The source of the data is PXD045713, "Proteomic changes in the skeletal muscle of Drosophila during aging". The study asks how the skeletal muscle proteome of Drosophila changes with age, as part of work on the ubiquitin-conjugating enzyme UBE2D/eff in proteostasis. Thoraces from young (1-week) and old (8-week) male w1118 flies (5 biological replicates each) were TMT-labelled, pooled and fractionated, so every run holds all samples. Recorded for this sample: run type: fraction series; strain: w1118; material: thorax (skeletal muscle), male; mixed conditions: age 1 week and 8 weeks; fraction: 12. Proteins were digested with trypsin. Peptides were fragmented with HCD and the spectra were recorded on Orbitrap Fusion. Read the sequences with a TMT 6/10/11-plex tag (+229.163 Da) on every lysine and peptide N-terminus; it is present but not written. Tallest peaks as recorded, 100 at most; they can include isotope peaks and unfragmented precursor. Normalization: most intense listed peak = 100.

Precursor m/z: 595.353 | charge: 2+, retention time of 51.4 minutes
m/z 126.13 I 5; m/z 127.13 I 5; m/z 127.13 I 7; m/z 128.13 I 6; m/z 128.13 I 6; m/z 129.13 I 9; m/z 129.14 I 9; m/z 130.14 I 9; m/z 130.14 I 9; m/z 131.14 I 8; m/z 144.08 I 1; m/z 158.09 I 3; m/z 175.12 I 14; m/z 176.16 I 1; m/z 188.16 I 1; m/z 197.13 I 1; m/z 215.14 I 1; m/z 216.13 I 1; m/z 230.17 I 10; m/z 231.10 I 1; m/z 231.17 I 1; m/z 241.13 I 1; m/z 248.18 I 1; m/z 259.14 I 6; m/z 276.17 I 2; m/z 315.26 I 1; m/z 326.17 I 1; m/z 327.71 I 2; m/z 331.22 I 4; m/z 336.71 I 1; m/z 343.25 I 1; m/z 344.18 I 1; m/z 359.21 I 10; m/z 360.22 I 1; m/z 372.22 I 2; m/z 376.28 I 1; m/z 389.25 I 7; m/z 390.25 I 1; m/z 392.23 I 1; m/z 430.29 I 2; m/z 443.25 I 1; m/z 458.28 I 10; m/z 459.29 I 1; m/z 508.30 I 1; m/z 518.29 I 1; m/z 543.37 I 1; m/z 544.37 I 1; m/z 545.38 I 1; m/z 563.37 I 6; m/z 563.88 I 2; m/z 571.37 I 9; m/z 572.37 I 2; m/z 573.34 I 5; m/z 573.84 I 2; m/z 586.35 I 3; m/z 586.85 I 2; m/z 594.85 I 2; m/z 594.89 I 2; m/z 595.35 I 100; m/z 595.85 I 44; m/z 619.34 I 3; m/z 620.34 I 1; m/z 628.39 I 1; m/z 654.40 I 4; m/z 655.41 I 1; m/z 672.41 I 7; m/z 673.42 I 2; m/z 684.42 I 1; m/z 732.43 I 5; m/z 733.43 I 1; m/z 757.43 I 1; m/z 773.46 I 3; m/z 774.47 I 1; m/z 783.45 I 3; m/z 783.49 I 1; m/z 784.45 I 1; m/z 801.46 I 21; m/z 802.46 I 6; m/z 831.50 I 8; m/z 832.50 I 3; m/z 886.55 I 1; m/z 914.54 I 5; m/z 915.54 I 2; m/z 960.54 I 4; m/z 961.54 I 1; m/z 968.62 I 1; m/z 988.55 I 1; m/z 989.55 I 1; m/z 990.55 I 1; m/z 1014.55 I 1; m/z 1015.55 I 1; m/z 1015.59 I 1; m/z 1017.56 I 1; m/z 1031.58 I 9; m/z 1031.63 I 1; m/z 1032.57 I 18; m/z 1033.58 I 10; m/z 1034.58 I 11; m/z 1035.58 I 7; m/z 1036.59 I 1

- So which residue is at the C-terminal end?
  It is arginine (R).

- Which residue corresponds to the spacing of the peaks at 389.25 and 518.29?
  Gap 129.04: glutamate (E), residue mass 129.04.

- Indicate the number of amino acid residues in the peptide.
  8 residues long.

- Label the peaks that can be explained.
  y(1) +R at 175.12, y(2) +T at 276.17, y(3) +I at 389.25, y(4) +E at 518.29, y(5) +T at 619.34, y(6) +I at 732.43, y(7) +V at 831.50, b(1) +E at 359.21, b(2) +V at 458.28, b(3) +I at 571.37, b(4) +T at 672.41, b(5) +E at 801.46, b(6) +I at 914.54, b(7) +T at 1015.59, y(1)-17 at 158.09, y(2)-17 at 259.14, y(3)-17 at 372.22, b(4)-18 at 654.40, b(5)-18 at 783.45, a(1) at 331.22, a(2) at 430.29, a(3) at 543.37, a(5) at 773.46, a(6) at 886.55, precursor-18(2+) at 586.35, precursor(2+) at 595.35, internal-IT-18 at 197.13, internal-IT at 215.14, internal-TE at 231.10, internal-ITE-18 at 326.17, internal-ITE at 344.18, internal-VITE at 443.25, intact tag at 230.17, tag reporter at 126.13, tag reporter at 127.13, tag reporter at 127.13, tag reporter at 128.13, tag reporter at 128.13, tag reporter at 129.13, tag reporter at 129.14, tag reporter at 130.14, tag reporter at 130.14, tag reporter at 131.14, intact tag iso1 at 231.17, b(1) iso1 at 360.22, y(3) iso1 at 390.25, b(2) iso1 at 459.29, b(3) iso1 at 572.37, precursor-18(2+) iso1 at 586.85, precursor(2+) iso1 at 595.85, y(5) iso1 at 620.34, b(4)-18 iso1 at 655.41, b(4) iso1 at 673.42, y(6) iso1 at 733.43, a(5) iso1 at 774.47, b(5)-18 iso1 at 784.45, b(5) iso1 at 802.46, y(7) iso1 at 832.50, b(6) iso1 at 915.54

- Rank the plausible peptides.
  EVITEITR
Probability correct: 99%
Not ruled out: none close

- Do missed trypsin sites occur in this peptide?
  Missed sites: 0.

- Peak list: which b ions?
  b1, b2, b3, b4, b5, b6 and b7.